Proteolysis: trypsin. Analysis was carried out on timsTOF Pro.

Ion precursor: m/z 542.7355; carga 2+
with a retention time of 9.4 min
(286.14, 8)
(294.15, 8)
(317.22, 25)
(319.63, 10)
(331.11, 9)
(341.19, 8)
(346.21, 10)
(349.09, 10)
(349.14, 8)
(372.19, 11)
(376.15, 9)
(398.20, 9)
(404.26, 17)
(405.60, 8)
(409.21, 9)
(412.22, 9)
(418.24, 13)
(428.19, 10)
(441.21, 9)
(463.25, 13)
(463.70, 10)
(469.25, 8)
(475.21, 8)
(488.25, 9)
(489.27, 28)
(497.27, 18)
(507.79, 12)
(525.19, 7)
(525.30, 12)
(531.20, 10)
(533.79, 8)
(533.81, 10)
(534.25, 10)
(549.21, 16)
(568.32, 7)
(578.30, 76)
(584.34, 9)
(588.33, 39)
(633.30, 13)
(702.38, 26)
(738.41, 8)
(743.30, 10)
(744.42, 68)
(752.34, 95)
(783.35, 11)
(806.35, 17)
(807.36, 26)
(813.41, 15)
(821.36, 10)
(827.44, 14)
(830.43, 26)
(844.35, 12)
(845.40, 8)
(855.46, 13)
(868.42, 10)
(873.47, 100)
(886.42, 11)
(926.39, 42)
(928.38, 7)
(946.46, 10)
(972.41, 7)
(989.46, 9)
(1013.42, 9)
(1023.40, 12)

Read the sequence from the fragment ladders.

Since the precursor at m/z 542.7355 has charge 2+, its neutral mass is 1083.456 Da.

From the C-terminus, the y series, with water plus one proton (19.018) as its origin:
y? 317.22: +298.20 = a stretch of undetermined residues
y? 404.26: +87.04 = S
y? 578.30: +174.04 = C(+71.04)
y? 752.34: +174.04 = C(+71.04)
y? 926.39: +174.05 = C(+71.04)
y? 1013.42: +87.03 = S
Last y ion to MH+: 71.04 = A

These steps get as far as ASC(+71.04)C(+71.04)C(+71.04)S<298.20>, leaving the gaps open.

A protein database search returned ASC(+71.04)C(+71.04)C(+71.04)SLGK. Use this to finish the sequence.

- LGK: calculated 298.200, observed 298.20
Peptide mass: 1083.451 Da (calculated).

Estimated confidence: firm
Peaks accounted for: 317.22 = y3; 404.26 = y4; 463.70 = y7 2+; 549.21 = C(+71.04)C(+71.04)SL internal; 578.30 = y5; 752.34 = y6; 926.39 = y7; 1013.42 = y8